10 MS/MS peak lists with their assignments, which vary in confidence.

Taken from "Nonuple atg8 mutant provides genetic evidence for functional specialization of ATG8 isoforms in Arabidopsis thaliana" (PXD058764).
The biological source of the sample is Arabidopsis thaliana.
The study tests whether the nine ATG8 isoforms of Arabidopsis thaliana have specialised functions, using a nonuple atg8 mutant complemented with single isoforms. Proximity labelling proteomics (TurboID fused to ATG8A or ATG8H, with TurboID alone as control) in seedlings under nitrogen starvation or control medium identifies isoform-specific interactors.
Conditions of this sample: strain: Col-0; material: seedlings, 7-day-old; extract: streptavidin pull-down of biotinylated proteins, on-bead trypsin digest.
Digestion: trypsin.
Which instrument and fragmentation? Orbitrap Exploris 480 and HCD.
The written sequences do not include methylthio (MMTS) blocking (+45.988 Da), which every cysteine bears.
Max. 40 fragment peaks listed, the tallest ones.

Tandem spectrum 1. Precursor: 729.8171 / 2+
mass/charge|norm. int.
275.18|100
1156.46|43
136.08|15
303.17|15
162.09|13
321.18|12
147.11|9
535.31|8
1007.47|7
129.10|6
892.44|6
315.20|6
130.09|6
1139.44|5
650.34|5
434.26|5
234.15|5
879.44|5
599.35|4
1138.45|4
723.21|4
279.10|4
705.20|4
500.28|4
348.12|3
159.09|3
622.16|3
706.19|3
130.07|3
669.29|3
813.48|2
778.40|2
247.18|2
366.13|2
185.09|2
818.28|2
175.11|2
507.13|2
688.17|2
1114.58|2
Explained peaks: y1 +K at 147.11 | y2 +S at 234.15 | y3 +S at 321.18 | y4 +I at 434.26 | y5 +T at 535.31 | y6 +D at 650.34 | y7 +Q at 778.40 | y8 +N at 892.44 | y9 +D at 1007.47 | y10 +C at 1156.46 | b2 +[Delta:H(2)C(2)]-YI at 303.17 | b9 at 1138.45 | y1-H2O at 129.10 | y1-NH3 at 130.09 | y10-NH3 at 1139.44 | a1 at 162.09 | a2 at 275.18 | internal-CDNQ at 507.13 | immonium Y at 136.08
Call: [Delta:H(2)C(2)]-YICDNQDTISSK, leaning

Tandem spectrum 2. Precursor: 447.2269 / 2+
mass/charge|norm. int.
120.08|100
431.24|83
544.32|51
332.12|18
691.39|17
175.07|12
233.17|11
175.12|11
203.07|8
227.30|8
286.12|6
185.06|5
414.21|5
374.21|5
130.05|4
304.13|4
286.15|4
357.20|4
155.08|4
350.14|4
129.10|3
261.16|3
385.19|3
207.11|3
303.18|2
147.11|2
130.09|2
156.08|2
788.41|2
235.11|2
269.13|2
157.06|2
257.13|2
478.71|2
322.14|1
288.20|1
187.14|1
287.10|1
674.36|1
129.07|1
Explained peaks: y1 +R at 175.12 | y2 +Q at 303.18 | y3 +A at 374.21 | y4 +G at 431.24 | y5 +L at 544.32 | y6 +F at 691.39 | b2 +DS at 203.07 | b3 +F at 350.14 | y2-NH3 at 286.15 | y4-NH3 at 414.21 | y6-NH3 at 674.36 | b2-H2O at 185.06 | b3-H2O at 332.12 | a2 at 175.07 | a3 at 322.14 | internal-GA at 129.07 | internal-SF-CO at 207.11 | internal-FL-CO at 233.17 | internal-SF at 235.11 | internal-GAQ at 257.13 | internal-FL at 261.16 | immonium F at 120.08
Call: DSFLGAQR, confident

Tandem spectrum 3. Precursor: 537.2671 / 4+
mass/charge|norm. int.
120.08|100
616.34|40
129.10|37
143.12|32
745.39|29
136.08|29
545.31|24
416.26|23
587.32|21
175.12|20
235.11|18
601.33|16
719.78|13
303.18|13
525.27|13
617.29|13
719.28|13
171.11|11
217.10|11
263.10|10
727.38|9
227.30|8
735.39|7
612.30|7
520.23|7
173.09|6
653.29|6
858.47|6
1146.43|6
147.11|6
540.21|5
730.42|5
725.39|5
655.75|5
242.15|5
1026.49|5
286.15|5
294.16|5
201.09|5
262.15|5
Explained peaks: y1 +R at 175.12 | y2 +Q at 303.18 | y3 +I at 416.26 | y4 +E at 545.31 | y5 +A at 616.34 | y6 +E at 745.39 | y7 +L at 858.47 | y13++ at 735.39 | b2 +FD at 263.10 | y2-NH3 at 286.15 | y6-H2O at 727.38 | a2 at 235.11 | internal-EA-CO at 173.09 | internal-EA at 201.09 | internal-IQ at 242.15 | internal-PGKEEA at 612.30 | immonium F at 120.08
Call: FDN[Deamidated]GNKPGKEEALEAEIQR, leaning or FDNGN[Deamidated]KPGKEEALEAEIQR, doubtful

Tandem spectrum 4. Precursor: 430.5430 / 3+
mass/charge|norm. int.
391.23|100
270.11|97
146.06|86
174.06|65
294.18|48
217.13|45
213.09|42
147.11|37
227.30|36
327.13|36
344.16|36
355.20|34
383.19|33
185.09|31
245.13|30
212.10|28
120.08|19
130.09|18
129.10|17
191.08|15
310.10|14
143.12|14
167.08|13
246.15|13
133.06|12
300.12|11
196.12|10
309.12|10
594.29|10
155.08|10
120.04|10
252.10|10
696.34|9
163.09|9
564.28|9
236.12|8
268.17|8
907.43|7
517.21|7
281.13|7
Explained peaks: y1 +K at 147.11 | y2 +F at 294.18 | y3 +P at 391.23 | y3++ at 196.12 | y5 +DW[Trp->Kynurenin] at 696.34 | y7 +PN at 907.43 | b2 +DP at 213.09 | b3 +G at 270.11 | b4 +I at 383.19 | b6 +PN at 594.29 | y1-H2O at 129.10 | y1-NH3 at 130.09 | y4-NH3 at 564.28 | b3-H2O at 252.10 | a2 at 185.09 | a4 at 355.20 | internal-PG at 155.08 | internal-PN at 212.10 | internal-PF-CO at 217.13 | internal-PF at 245.13 | internal-PGI at 268.17 | internal-PND at 327.13 | internal-PNDW[Trp->Kynurenin] at 517.21 | immonium F at 120.08
Call: DPGIPNDW[Trp->Kynurenin]PFK, fairly confident

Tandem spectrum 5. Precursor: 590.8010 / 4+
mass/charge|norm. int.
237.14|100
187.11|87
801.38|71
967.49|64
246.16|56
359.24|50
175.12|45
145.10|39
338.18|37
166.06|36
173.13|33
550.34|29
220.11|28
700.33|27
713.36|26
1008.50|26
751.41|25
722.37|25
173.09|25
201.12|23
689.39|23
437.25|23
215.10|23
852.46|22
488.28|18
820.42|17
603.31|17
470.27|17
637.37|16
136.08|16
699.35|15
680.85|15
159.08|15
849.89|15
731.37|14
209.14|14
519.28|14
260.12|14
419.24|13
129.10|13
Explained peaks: -
Call: none found

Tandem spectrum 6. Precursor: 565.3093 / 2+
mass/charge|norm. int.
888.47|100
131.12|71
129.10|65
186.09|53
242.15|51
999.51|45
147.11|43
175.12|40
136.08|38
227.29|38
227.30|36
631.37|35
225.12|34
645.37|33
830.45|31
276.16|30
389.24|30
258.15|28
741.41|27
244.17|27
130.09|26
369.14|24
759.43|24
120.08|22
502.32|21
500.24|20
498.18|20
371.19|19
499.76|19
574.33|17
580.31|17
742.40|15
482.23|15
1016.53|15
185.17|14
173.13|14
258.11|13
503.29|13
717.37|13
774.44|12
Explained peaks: y1 +K at 147.11 | y2 +E at 276.16 | y3 +I at 389.24 | y4 +L at 502.32 | y5 +E at 631.37 | y6 +Q at 759.43 | y7 +E at 888.47 | y8 +Q at 1016.53 | b2 +LQ at 242.15 | b3 +E at 371.19 | y1-H2O at 129.10 | y1-NH3 at 130.09 | y2-H2O at 258.15 | y6-NH3 at 742.40 | y8-NH3 at 999.51 | y8-H2O++ at 499.76 | b2-NH3 at 225.12 | b4-NH3 at 482.23 | internal-QE at 258.11 | internal-EQEL at 500.24
Call: LQEQELIEK, confident

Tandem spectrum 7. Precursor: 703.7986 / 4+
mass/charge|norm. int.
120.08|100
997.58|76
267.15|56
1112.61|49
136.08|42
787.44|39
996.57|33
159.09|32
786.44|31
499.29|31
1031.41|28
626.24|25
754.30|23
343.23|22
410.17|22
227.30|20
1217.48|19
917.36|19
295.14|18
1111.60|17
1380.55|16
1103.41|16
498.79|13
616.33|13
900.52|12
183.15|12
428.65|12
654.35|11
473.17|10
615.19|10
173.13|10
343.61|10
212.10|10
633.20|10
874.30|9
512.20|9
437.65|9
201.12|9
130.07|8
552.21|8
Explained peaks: y4 at 512.20 | y5 +N at 626.24 | y6 +Q at 754.30 | y7 +Y at 917.36 | y8 +N at 1031.41 | y9 +W at 1217.48 | y10 +Y at 1380.55 | b6 at 633.20 | b6-H2O at 615.19 | b7-H2O++ at 343.61 | b9-H2O at 874.30 | b9-H2O++ at 437.65 | b10-H2O++ at 473.17 | b12-H2O at 1103.41 | b12-H2O++ at 552.21 | immonium Y at 136.08 | immonium W at 159.09
Call: HCGMGTASTAASIVVYWNYQNSTCR, fairly confident
Organism: Achromobacter lyticus

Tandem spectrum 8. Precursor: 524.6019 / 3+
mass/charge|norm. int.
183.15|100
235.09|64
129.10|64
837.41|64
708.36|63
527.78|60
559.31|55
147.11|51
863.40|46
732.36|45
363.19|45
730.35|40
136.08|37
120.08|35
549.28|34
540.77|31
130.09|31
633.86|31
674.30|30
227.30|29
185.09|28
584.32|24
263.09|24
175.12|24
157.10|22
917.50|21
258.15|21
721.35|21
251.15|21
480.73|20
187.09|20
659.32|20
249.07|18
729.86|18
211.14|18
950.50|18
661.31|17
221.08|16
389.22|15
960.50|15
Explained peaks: y1 +K at 147.11 | y3 +SE at 363.19 | y5 +PV at 559.31 | y8 +EKT at 917.50 | y9++ +H at 527.78 | y10++ +L at 584.32 | y11++ +V at 633.86 | y12++ +C at 708.36 | b1 +[Carbamyl]-L at 157.10 | y1-NH3 at 130.09 | y2-H2O at 258.15 | a1 at 129.10
Call: [Carbamyl]-LCVLHEKTPVSEK, leaning or LCVLHEK[Carbamyl]TPVSEK, doubtful
Organism: Bos taurus

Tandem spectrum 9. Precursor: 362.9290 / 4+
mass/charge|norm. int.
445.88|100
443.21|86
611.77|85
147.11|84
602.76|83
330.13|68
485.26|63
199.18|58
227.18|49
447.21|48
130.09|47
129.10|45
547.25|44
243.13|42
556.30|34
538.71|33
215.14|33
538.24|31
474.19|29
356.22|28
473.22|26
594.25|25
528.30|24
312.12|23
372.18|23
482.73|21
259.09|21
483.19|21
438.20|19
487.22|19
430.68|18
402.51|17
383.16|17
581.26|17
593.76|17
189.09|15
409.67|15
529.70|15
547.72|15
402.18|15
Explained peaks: y1 +K at 147.11 | y8++ at 447.21 | y9++ +A at 482.73 | y10++ +E at 547.25 | y11++ +E at 611.77 | b2 +II at 227.18 | b3 +E at 356.22 | b4 +E at 485.26 | b5 +A at 556.30 | y1-H2O at 129.10 | y1-NH3 at 130.09 | y8-H2O++ at 438.20 | y10-H2O++ at 538.24 | y11-H2O++ at 602.76 | a2 at 199.18 | a5 at 528.30 | internal-IE-CO at 215.14 | internal-IE at 243.13 | internal-EE at 259.09 | internal-EEA-H2O at 312.12 | internal-EEA at 330.13 | internal-IEE at 372.18 | internal-IEEA at 443.21
Call: IIEEAPAPNISEK plus a calcium ion in place of two protons (+37.947 Da), site not determined, tentative

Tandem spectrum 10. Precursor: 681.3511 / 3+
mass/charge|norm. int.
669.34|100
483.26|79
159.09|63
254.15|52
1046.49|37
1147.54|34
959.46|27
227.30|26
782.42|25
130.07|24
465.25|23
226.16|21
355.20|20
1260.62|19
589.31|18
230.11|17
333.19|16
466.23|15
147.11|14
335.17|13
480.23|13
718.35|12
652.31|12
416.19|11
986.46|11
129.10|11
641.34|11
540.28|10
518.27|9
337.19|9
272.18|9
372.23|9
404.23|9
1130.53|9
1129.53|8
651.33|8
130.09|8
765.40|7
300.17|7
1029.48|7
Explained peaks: y7++ at 372.23 | y16++ at 765.40 | b5 at 641.34 | b9 at 1029.48
Call: DHFLKEN[Deamidated]GSGVGGPLASSLR, tentative or YAPHSLLQHGRHTYHPK, doubtful